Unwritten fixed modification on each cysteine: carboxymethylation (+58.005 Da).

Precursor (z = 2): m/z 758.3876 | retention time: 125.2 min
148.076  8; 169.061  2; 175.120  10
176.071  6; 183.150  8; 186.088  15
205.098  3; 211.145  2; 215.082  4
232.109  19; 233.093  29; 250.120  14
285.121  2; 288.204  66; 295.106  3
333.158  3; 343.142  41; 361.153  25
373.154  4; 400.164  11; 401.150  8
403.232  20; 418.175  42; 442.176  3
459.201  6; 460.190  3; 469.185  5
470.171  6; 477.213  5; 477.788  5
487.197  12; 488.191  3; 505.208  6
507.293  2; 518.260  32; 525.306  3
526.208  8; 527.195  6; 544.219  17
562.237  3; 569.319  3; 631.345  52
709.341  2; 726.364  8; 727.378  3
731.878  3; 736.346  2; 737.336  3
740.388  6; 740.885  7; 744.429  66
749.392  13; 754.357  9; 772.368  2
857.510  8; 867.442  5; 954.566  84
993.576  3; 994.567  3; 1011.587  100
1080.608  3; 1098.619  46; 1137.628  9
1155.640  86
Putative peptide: [+27.9949]-FGQGSGPILLDDLR (leaning, 70%)
Peaks accounted for:
ion	m/z
a1	148.076
y1	175.120
b1	176.071
internal PI-CO	183.150
internal GQ	186.088
a2	205.098
internal PI	211.145
b2-H2O	215.082
b2	233.093
y2	288.204
a3	333.158
b3-H2O	343.142
b3	361.153
b4-H2O	400.164
b4-NH3	401.150
y3	403.232
b4	418.175
a5	477.213
y8++	477.788
b5-H2O	487.197
b5	505.208
y4	518.260
b6-H2O	544.219
y11-H2O++	569.319
y5	631.345
y6	744.429
p-H2O++	749.392
b8-H2O	754.357
b8	772.368
y7	857.510
b9-H2O	867.442
y8	954.566
y9-H2O	993.576
y9-NH3	994.567
y9	1011.587
y10-H2O	1080.608
y10	1098.619
y11-H2O	1137.628
y11	1155.640

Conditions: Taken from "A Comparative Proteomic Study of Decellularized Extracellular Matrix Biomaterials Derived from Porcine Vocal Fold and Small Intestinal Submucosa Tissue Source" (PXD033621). Species: Sus scrofa. Recorded for this sample: material: vocal fold; treatment: decellularized. The digestion used trypsin. MS used: Orbitrap Fusion.